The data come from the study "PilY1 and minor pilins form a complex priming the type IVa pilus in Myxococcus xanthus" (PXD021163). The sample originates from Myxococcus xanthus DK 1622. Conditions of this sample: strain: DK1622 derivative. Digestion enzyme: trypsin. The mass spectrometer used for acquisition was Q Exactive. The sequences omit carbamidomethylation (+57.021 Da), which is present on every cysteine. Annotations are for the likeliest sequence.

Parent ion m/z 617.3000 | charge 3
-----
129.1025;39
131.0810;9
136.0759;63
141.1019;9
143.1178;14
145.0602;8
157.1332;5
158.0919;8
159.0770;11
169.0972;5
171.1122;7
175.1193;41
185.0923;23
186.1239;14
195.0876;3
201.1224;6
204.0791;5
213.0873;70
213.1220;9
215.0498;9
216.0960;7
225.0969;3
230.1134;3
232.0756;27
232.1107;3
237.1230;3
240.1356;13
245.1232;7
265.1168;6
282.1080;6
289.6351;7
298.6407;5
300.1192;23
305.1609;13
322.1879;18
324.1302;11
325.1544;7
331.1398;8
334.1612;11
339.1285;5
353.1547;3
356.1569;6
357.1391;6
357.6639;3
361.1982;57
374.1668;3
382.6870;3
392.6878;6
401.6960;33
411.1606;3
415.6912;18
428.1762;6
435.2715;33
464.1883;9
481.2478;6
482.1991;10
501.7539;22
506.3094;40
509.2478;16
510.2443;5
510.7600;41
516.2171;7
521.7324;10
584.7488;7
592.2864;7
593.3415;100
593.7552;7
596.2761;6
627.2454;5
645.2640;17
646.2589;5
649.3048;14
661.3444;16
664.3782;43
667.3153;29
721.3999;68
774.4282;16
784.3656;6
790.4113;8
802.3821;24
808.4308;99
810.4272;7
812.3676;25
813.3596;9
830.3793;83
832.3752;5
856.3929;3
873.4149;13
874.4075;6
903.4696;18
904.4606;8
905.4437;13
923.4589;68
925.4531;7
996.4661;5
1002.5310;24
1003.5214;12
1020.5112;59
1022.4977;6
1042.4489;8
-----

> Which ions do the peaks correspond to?
175.1193 y(1); 322.1879 y(2); 435.2715 y(3); 506.3094 y(4); 593.3415 y(5); 664.3782 y(6); 721.3999 y(7); 808.4308 y(8); 923.4589 y(9); 1020.5112 y(10); 510.7600 y(10)++; 592.2864 y(11)++; 186.1239 b(2); 509.2478 b(5); 596.2761 b(6); 298.6407 b(6)++; 667.3153 b(7); 334.1612 b(7)++; 830.3793 b(8); 415.6912 b(8)++; 1042.4489 b(10); 521.7324 b(10)++; 593.7552 b(12)++; 158.0919 y(1)-NH3; 305.1609 y(2)-NH3; 905.4437 y(9)-H2O; 501.7539 y(10)-H2O++; 169.0972 b(2)-NH3; 289.6351 b(6)-H2O++; 649.3048 b(7)-H2O; 325.1544 b(7)-H2O++; 812.3676 b(8)-H2O; 813.3596 b(8)-NH3; 584.7488 b(12)-H2O++; 802.3821 a(8); 131.0810 SA-CO internal; 145.0602 SG internal; 159.0770 SA internal; 185.0923 PD-CO internal; 195.0876 GH internal; 213.0873 PD internal; 216.0960 SGA internal; 225.0969 HS internal; 230.1134 ASA internal; 282.1080 PDS-H2O internal; 300.1192 PDS internal; 324.1302 EGH internal; 353.1547 GHSA internal; 357.1391 PDSG internal; 411.1606 EGHS internal; 428.1762 PDSGA internal; 136.0759 Y immonium

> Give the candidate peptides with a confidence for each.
{"GKEGHSAYPDSGASAIFR": "99%"}
Likely interfering peptide: ACVELGKDWR (2+, m/z 617.30): 232.0756 b(2); 361.1982 y(2); 661.3444 y(5); 774.4282 y(6); 873.4149 b(8); 903.4696 y(7); 1002.5310 y(8)